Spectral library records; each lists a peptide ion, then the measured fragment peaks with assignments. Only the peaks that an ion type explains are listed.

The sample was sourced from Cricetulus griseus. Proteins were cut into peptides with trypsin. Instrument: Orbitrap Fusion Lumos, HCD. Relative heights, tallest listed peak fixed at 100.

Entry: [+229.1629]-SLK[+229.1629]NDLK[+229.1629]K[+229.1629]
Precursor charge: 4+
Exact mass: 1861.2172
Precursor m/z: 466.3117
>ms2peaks
> 230.170	100 cleaved tag
> 289.207	6 a_1
> 317.202	10 b_1
> 376.276	31 y_1
> 402.291	5 a_2
> 423.812	50 y_3 2+
> 430.286	6 b_2
> 451.297	5 b_4 2+
> 472.817	5 y_4-NH3 2+
> 508.811	58 b_5 2+
> 516.015	7 y_7 3+
> 538.348	9 y_5 2+
> 565.352	5 b_6 2+
> 1016.613	8 b_5
Reliability: 0.99

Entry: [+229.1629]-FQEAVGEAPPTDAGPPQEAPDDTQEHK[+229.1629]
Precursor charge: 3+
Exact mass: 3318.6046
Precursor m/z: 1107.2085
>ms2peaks
> 226.118	10 int. PQ
> 230.170	29 cleaved tag
> 296.161	9 int. PPT
> 314.135	7 int. PTD
> 323.171	16 int. PPQ
> 328.115	10 int. PDD
> 329.146	6 int. QEA
> 355.161	6 int. PQE
> 376.277	21 y_1
> 377.239	14 b_1
> 411.187	38 int. PPTD
> 452.214	18 int. PPQE
> 482.224	13 int. PPTDA
> 505.297	12 b_2
> 513.335	58 y_2
> 523.252	9 int. PPQEA
> 539.246	17 int. PPTDAG
> 599.798	11 y_8 2+
> 606.345	12 a_3
> 624.367	5 y_3-H2O
> 634.340	47 b_3
> 642.378	15 y_3
> 677.382	6 a_4
> 687.365	5 b_4-H2O
> 705.377	66 b_4
> 770.438	5 y_4
> 776.450	15 a_5
> 804.445	59 b_5
> 812.393	11 y_12 2+
> 860.923	7 y_13 2+
> 861.467	33 b_6
> 871.484	26 y_5
> 962.514	23 a_7
> 986.511	18 y_6
> 990.510	100 b_7
> 1043.537	8 b_8-H2O
> 1061.547	93 b_8
> 1101.538	8 y_7
> 1198.591	63 y_8
> 1269.623	16 y_9
> 1398.666	8 y_10
> 1471.734	8 b_12
> 1623.786	15 y_12
Reliability: 0.99

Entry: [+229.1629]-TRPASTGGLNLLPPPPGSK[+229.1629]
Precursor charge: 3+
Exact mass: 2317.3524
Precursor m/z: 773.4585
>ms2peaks
> 195.113	7 int. PP
> 230.170	52 cleaved tag
> 309.195	18 y_4 2+
> 357.722	41 y_5 2+
> 376.276	20 y_1
> 406.247	20 y_6 2+
> 454.774	11 y_7 2+
> 463.307	5 y_2
> 479.270	5 b_8 2+
> 520.330	9 y_3
> 535.812	12 b_9 2+
> 584.319	4 b_10-NH3 2+
> 592.833	100 b_10 2+
> 617.382	46 y_4
> 649.375	25 b_11 2+
> 714.435	72 y_5
> 811.487	30 y_6
> 908.540	17 y_7
> 1070.615	5 b_9
> 1156.663	6 a_10
> 1167.632	5 b_10-NH3
> 1184.658	25 b_10
> 1269.748	25 a_11
> 1297.743	14 b_11
> 1382.831	50 a_12
> 1410.826	12 b_12
Reliability: 0.99